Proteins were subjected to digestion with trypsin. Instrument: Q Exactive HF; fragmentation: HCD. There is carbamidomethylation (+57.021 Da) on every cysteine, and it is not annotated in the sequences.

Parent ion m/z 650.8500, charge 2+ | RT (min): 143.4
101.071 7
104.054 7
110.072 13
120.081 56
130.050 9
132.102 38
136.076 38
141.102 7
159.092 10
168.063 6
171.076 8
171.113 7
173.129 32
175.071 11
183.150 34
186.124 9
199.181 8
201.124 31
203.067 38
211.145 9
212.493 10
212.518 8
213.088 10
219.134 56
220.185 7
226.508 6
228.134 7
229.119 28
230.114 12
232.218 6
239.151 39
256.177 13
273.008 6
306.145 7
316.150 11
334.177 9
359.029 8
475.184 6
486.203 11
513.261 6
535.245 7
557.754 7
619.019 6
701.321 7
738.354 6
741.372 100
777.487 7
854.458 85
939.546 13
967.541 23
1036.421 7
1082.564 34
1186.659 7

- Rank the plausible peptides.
  VRPCIDLIDSL, probability 99%

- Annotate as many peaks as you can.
  * 741.372 = b6
* 854.458 = b7
* 219.134 = y2
* 239.151 = b2-17
* 203.067 = int DS
* 132.102 = y1
* 1082.564 = b9
* 201.124 = y2-18
* 229.119 = int ID
* 967.541 = b8
* 256.177 = b2
* 939.546 = a8
* 316.150 = y3-18
* 175.071 = int DS-28
* 486.203 = int PCID
* 513.261 = b4

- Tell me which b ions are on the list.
  b2, b4, b6, b7, b8 and b9.

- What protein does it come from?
  Interferon-induced GTP-binding protein Mx2 (MX2, P20592), residues 97 to 107 (shared; other genes: 1).

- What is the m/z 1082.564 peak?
  The ion at m/z 1082.564 is b9, corresponding to the first 9 residues (VRPCIDLID), charge 1+.

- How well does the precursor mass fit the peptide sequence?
  Referenced to the computed m/z of 650.8501, the error is -0.2 ppm.